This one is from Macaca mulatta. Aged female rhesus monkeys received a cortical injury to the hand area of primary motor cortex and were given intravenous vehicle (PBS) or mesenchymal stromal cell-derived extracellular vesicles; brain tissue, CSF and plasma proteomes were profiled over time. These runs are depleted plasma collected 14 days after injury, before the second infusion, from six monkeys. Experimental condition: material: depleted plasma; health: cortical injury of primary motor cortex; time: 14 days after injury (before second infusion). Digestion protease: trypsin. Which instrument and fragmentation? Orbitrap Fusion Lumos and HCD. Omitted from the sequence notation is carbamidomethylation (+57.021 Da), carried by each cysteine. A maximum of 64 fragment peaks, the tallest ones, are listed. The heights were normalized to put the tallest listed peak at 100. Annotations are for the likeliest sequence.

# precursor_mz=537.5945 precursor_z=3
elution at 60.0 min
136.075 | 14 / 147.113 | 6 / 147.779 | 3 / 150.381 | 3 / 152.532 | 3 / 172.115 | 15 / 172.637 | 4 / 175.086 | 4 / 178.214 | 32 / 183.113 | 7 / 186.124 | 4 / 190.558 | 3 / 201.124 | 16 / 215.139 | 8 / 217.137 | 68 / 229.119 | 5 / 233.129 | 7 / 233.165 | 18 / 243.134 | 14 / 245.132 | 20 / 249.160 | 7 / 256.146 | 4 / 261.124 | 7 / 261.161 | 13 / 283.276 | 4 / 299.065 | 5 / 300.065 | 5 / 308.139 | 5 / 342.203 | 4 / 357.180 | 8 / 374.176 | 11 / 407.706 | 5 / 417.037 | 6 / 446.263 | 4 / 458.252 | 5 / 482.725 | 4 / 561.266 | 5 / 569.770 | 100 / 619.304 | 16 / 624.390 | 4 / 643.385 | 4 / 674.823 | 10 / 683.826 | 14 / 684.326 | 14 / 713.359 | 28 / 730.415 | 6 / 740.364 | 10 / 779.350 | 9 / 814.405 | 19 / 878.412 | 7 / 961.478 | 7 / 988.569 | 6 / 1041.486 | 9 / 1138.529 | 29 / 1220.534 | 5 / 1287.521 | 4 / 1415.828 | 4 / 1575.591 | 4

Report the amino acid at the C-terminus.
It is lysine (K).

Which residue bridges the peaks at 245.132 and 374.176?
A gap of 129.044 fits glutamate (E), residue mass 129.043.

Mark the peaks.
y1 +K = 147.113; y6 = 779.350; y7 +V = 878.412; y8 +Y = 1041.486; y9 +P = 1138.529; y9 2+ = 569.770; y10 2+ +V = 619.304; y11 2+ +E = 683.826; y12 2+ +L = 740.364; b2 +ML = 245.132; b3 +E = 374.176; y9-NH3 2+ = 561.266; y11-H2O 2+ = 674.823; b7-H2O = 814.405; a2 = 217.137; int(EV-CO) = 201.124; int(LE-CO) = 215.139; int(EV) = 229.119; int(PY-CO) = 233.129; int(LE) = 243.134; int(PY) = 261.124; int(LEV) = 342.203; immonium Y = 136.075; y11 2+ isotope = 684.326

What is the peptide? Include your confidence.
MLEVPYVDRNSCK
Assignment confidence: high

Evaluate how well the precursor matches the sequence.
The m/z calculates to 537.5937, so the error is +1.5 ppm.